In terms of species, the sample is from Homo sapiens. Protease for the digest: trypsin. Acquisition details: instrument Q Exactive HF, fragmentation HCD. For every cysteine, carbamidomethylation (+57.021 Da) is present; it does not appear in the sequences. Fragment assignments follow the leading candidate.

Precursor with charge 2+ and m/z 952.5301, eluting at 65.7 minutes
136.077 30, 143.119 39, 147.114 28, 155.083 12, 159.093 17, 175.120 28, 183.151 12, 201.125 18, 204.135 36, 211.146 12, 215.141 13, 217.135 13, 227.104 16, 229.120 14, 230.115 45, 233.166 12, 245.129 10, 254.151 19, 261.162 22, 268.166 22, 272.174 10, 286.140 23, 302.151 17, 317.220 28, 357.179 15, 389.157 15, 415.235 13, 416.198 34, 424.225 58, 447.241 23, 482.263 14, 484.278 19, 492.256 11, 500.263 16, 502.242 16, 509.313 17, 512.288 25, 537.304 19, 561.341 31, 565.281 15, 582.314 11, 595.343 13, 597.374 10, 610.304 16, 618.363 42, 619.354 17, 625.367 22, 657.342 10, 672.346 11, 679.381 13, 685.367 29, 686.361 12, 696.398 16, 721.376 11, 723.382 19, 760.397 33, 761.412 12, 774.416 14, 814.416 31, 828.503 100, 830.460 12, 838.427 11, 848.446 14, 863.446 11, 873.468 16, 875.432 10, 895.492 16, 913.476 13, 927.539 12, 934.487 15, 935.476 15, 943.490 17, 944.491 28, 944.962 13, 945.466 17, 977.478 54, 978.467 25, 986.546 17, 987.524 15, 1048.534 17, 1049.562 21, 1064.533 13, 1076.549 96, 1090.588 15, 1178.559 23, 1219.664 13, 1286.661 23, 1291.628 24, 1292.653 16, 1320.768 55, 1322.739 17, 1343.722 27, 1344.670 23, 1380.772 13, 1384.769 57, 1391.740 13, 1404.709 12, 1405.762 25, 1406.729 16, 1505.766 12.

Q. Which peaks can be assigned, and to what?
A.
136.08 imm(Y)
147.11 y1
159.09 imm(W)
201.13 a2
204.14 y2
229.12 b2
268.17 internal-PLG
302.15 internal-GPF
317.22 y3
357.18 b3
415.24 internal-LGPF
482.26 b4-17
512.29 internal-PLGPF
537.30 y10-17^2+
561.34 y5
618.36 y6
685.37 b5
814.42 b6
828.50 y8
977.48 b7
1076.55 b8
1219.66 y11
1343.72 b11
1405.76 y12

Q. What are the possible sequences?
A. DIQK(+14.02)WEYVPLGPFLGK 90%

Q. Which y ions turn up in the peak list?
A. y1, y2, y3, y5, y6, y8, y11 and y12.

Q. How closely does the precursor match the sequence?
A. The theoretical value, m/z 952.5195, yields a relative error of +11.2 ppm.

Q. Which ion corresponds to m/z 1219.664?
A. m/z 1219.664 is y11: the last 11 residues (EYVPLGPFLGK), charge 1+.